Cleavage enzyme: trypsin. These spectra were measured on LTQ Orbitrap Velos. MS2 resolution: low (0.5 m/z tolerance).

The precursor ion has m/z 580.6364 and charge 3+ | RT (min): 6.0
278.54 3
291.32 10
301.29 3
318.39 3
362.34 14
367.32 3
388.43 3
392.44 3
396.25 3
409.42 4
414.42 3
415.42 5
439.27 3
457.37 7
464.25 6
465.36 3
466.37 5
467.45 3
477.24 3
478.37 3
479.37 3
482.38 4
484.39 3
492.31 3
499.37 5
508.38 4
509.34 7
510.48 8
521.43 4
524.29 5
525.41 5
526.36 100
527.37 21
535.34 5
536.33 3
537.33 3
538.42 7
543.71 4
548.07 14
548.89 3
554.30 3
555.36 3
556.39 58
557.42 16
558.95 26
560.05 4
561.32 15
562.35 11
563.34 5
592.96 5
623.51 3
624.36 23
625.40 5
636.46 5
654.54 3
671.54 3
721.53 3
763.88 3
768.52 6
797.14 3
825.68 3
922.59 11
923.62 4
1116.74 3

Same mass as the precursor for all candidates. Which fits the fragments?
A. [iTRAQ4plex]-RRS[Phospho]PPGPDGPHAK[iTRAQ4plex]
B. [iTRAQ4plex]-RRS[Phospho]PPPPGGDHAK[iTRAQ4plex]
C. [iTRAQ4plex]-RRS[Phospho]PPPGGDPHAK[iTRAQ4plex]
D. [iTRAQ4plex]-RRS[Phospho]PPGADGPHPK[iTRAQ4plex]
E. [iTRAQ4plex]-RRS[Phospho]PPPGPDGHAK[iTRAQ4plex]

E
Matched b and y ion counts: 13 for A, 16 for B, 14 for C, 13 for D and 19 for E.

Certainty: 0.99
Annotation: y1 291.32 | y2 362.34 | y3 499.37 | y4 556.39 | y6 768.52 | y8 922.59 | y9^2 510.48 | y10 1116.74 | y10^2 558.95 | b1 301.29 | b2 457.37 | b3 624.36 | b4 721.53 | b8^2 535.34 | b9^2 592.96 | y3-NH3 482.38 | y4-H2O 538.42 | b4-H3PO4 623.51 | b6-H3PO4^2 409.42 | b3-H3PO4 or b8-H2O^2 526.36 | precursor-H3PO4^3 548.07 | y4 M+1 557.42 | b3 M+1 625.40 | y8 M+1 923.62